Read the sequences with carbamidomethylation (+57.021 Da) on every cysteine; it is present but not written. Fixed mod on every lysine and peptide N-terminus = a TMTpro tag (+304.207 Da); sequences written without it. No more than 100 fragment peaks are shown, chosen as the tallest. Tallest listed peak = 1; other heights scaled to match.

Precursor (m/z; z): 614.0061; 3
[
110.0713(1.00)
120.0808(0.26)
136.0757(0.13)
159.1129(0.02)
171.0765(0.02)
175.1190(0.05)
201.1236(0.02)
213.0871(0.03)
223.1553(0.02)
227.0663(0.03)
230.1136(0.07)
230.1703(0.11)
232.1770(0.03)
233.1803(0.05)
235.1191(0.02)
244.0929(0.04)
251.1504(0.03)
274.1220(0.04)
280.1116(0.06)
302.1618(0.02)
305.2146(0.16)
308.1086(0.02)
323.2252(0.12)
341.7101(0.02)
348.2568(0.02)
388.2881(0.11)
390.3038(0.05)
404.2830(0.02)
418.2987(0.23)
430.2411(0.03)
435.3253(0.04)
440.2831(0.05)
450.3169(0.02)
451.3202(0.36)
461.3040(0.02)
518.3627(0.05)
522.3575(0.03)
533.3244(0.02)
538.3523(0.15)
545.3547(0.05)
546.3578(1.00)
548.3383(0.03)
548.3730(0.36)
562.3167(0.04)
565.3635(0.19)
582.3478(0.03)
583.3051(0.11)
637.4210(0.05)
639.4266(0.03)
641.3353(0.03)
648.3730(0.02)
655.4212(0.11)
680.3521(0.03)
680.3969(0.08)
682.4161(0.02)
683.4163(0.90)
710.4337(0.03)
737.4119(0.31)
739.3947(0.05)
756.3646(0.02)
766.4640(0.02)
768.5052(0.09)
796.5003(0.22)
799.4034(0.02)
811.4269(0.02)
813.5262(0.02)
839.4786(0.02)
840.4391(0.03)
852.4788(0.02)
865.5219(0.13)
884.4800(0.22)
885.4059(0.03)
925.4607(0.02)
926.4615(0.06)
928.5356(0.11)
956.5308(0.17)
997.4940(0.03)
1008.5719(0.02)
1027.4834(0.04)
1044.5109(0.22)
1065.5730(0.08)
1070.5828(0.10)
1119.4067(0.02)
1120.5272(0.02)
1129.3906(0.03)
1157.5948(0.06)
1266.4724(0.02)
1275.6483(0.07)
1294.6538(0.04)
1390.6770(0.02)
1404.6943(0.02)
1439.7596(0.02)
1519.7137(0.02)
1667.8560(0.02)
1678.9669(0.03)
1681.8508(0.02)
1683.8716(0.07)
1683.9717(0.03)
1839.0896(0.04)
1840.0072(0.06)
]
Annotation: imm H = 110.0713, imm F = 120.0808, int(HL-CO) = 223.1553, int(HL) = 251.1504, int(LC) = 274.1220, int(CF-CO) = 280.1116, cleaved tag = 305.2146, int(CF) = 308.1086, a1 = 390.3038, b1 = 418.2987, y1 = 451.3202, a2 = 518.3627, b2 = 546.3578, y2-NH3 = 548.3383, y2 = 565.3635, a3 = 655.4212, y3 = 680.3969, b3 = 683.4163, y4 = 737.4119, a4 = 768.5052, b4 = 796.5003, y5 = 884.4800, a5 = 928.5356, b5 = 956.5308, y6-NH3 = 1027.4834, y6 = 1044.5109, y7 = 1157.5948, b8 = 1275.6483, y8 = 1294.6538, y9-H2O = 1404.6943, p = 1840.0072
Suggested sequence: LQHLCFGDNK
ID confidence: 99%
Modified residues: only the fixed ones | Chemical formula: C69[13C]14H132N18[15N]4O22S | Share of listed intensity explained: 66% | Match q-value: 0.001 | Measured neutral mass: 1838.996 Da

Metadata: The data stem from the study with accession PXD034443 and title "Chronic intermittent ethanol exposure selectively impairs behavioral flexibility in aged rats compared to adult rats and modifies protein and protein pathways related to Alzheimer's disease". The origin of the sample is Rattus norvegicus. Sample details: material: hippocampus; time: young adult (8 weeks old at start); tmt mix: ethanol gavage and water gavage rats; fraction: 12. The protease here was trypsin. Recorded on Q Exactive HF.